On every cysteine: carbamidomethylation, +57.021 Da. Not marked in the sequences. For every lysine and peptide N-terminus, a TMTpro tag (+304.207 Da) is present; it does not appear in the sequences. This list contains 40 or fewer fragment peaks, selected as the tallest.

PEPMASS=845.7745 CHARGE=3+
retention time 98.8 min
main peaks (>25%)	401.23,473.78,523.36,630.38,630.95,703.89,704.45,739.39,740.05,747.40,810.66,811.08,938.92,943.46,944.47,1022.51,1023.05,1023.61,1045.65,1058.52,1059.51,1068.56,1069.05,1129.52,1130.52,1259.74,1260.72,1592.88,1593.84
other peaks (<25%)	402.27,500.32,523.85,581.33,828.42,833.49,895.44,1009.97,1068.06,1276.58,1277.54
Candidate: LSAGAELVDVFADPVSCVPER [99%]
PTMs: only the fixed ones
Calculated mass: 2534.3011 Da
Error: +0.2 ppm
Matched intensity: 58%
Backbone bonds with an ion: 12 of 20
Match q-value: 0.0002
Protein's organism: Streptomyces formicae
Precursor neutral mass: 2534.302 Da
Fragment ions: 401.23: y_3+, 402.27: y_3+ 13C, 473.78: b_7++, 500.32: y_4+, 523.36: b_8++, 630.38: b_10++, 703.89: b_11++, 704.45: b_5+, 739.39: b_12++, 747.40: y_6+, 828.42: y_7-H2O+, 833.49: b_6+, 895.44: b_15++, 938.92: b_16++, 943.46: y_8+, 944.47: y_8+ 13C, 1045.65: b_8+, 1058.52: y_9+, 1068.06: b_18++, 1129.52: y_10+, 1259.74: b_10+, 1260.72: b_10+ 13C, 1276.58: y_11+, 1277.54: y_11+ 13C, 1592.88: b_13+

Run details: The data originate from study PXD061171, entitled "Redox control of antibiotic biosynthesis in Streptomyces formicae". Species: Streptomyces formicae. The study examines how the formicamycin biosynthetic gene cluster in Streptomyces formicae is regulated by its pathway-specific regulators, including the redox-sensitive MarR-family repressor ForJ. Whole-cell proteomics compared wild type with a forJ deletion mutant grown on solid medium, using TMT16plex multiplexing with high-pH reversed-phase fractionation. Experimental condition: material: whole-cell biomass; medium: SFM agar; time: 5 days growth. Protease for the digest: trypsin. Note that the data were acquired on Orbitrap Eclipse with CID fragmentation. Expect fragment mass errors of up to 0.5 m/z.